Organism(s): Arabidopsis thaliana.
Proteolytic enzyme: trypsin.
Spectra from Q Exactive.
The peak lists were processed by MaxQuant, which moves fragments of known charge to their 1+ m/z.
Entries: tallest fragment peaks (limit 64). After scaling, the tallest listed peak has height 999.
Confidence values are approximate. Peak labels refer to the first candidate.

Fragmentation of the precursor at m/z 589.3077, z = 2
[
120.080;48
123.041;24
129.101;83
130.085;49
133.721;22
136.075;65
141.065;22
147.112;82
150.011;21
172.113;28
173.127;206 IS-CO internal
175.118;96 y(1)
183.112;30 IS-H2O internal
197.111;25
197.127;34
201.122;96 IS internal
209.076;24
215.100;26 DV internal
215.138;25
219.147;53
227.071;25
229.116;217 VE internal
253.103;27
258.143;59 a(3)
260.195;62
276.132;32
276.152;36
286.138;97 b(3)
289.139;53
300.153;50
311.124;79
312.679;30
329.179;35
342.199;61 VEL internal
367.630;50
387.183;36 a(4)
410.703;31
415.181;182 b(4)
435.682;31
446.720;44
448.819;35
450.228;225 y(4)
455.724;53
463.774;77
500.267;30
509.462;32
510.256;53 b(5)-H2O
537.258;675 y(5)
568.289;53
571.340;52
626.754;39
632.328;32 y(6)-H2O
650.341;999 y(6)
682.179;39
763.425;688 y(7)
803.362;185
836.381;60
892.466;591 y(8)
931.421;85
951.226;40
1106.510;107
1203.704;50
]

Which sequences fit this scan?
ADVELISSSTR, high

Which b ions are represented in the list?
b3 and b4.

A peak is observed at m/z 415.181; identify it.
It is b(4) at m/z 415.181: the first 4 residues (ADVE), charge 1+.